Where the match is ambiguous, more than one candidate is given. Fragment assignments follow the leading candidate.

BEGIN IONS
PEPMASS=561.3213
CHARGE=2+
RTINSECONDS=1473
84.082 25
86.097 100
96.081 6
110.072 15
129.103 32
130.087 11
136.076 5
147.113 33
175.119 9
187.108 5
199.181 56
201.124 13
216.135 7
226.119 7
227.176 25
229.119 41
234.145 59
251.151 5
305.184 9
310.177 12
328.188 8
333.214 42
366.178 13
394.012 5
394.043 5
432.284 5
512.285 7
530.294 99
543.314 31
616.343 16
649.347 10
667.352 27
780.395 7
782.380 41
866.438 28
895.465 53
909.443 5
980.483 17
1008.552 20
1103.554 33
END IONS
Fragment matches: y1+ +K (147.113); y3+ +SA (305.184); y5+ +PQ (530.294); y6+ +H (667.352); y7+ +D (782.380); y8+ +I (895.465); y9+ +L (1008.552); b2+ +IL (227.176); y1-H2O+ (129.103); y1-NH3+ (130.087); y2-NH3+ (201.124); y5-H2O+ (512.285); y6-H2O+ (649.347); a2+ (199.181); internal-PQ (226.119); internal-ID (229.119); internal-IDH (366.178); imm. K-NH3 (84.082); imm. L/I (86.097); imm. H (110.072)
First choice: ILIDHPQSAK (confident)
Mods: none; Chemical formula: C50H84N14O15; Error: +3.6 ppm; Explained intensity: 67%; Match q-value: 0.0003; Source protein: Outer membrane protein assembly factor BamD (bamD, A0A0B7GQF7); Neutral mass: 1120.628 Da

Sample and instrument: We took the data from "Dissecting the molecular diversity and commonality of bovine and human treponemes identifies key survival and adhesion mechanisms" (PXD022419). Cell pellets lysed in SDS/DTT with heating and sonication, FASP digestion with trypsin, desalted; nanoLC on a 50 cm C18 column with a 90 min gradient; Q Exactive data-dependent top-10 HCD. Sample conditions: organism: Treponema phagedenis; material: cell pellet. The proteins underwent trypsin digestion. For these measurements the instrument was Q Exactive.